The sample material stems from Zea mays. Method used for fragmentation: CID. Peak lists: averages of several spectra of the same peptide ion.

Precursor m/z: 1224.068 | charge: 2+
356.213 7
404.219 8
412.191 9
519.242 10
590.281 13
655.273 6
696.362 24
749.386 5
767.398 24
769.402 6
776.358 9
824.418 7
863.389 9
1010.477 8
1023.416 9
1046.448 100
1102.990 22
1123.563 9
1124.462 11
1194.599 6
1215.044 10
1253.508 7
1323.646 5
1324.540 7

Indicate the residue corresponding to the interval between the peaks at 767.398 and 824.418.
Gap 57.020: glycine (G), residue mass 57.021.

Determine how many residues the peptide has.
Peptide length = 22 residues.

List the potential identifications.
ELLPGWAGGELAETC[+57.0215]SWADTQR (0.99)

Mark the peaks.
404.22 is y3; 519.24 is y4; 590.28 is y5; 776.36 is y6; 863.39 is y7; 1023.42 is y8; 1124.46 is y9; 1253.51 is y10; 1324.54 is y11; 1046.45 is y19++; 1102.99 is y20++; 356.21 is b3; 696.36 is b6; 767.40 is b7; 824.42 is b8; 1010.48 is b10; 1123.56 is b11; 1194.60 is b12; 1323.65 is b13; 749.39 is b7-H2O; 1215.04 is p-H2O++; 412.19 is int. PGWA

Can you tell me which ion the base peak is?
m/z: 1046.448 | Ion: y19++ | Description: the last 19 residues (PGWAGGELAETCSWADTQR), charge 2+